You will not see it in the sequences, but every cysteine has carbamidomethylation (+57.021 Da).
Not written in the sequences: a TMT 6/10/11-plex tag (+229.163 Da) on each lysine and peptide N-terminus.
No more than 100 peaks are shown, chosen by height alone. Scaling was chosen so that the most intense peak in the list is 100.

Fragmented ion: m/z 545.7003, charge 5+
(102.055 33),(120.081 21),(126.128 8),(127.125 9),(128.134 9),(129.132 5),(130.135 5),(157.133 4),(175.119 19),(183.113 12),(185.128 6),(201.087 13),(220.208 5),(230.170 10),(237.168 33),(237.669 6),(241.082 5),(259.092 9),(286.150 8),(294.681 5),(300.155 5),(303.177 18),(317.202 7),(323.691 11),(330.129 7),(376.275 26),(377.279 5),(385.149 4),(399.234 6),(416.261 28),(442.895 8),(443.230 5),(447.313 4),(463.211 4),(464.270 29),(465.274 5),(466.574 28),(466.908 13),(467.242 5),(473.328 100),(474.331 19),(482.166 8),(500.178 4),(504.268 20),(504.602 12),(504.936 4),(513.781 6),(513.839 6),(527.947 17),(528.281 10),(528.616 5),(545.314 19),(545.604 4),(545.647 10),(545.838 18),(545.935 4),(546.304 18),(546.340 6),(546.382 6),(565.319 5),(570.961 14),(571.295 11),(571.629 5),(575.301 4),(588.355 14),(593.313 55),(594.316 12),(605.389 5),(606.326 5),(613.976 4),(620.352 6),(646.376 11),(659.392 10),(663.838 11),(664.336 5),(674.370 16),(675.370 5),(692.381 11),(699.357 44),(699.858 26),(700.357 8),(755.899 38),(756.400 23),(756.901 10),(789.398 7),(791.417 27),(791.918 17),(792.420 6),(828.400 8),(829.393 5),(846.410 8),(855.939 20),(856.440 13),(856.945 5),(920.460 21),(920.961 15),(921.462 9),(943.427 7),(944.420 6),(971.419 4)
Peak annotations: y1+ +K (376.28), y2+ +P (473.33), y2++ (237.17), y3+ +D (588.36), y3++ (294.68), y4+ +A (659.39), b7++ (606.33), b8++ +D (663.84), b8+++ (442.90), b9++ +A (699.36), b9+++ (466.57), b10++ +L (755.90), b10+++ (504.27), b11++ +A (791.42), b11+++ (527.95), b12++ +E (855.94), b12+++ (570.96), b13++ +E (920.46), b13+++ (613.98), int AL-CO (157.13), int AL (185.13), int AE (201.09), int EE-H2O (241.08), int EE (259.09), int DAL (300.16), int AEE (330.13), imm(E) (102.06), whole tag (230.17), tag reporter (126.13), tag reporter (127.13), tag reporter (128.13), tag reporter (129.13), tag reporter (130.14), y2++ 13C (237.67), y1+ 13C (377.28), b8+++ 13C (443.23), b9+++ 13C (466.91), b9+++ 13C2 (467.24), y2+ 13C (474.33), b10+++ 13C (504.60), b10+++ 13C2 (504.94), b11+++ 13C (528.28), b11+++ 13C2 (528.62), b12+++ 13C (571.30), b12+++ 13C2 (571.63), b8++ 13C (664.34), b9++ 13C (699.86), b9++ 13C2 (700.36), b10++ 13C (756.40), b10++ 13C2 (756.90), b11++ 13C (791.92), b11++ 13C2 (792.42), b12++ 13C (856.44), b12++ 13C2 (856.95), b13++ 13C (920.96), b13++ 13C2 (921.46)
Candidate: GKDHAEDDALAEELLADPK [99%]
Elemental formula: C110[13C]12H197N26[15N]3O40; Mass error: +2.4 ppm; Explained intensity: 64%; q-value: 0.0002; Protein: Anthranilate synthase component I family protein (DQK91_05025, A0A6P1ZKA9); Species: Oceanidesulfovibrio marinus; Precursor neutral mass: 2723.465 Da; Stretches of unproven order: G1-D7

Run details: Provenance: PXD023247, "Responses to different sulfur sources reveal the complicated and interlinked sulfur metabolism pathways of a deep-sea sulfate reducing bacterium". The origin of the sample is Oceanidesulfovibrio marinus. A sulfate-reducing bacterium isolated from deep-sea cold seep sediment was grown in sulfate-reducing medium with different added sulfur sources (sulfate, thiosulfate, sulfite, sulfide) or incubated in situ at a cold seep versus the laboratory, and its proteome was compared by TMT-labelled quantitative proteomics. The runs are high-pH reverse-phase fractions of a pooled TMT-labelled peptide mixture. Experimental condition: run type: fraction series; strain: CS1; material: cells. The peptides come from proteins digested with trypsin. Fragmentation was carried out by HCD, with Q Exactive Plus as the instrument.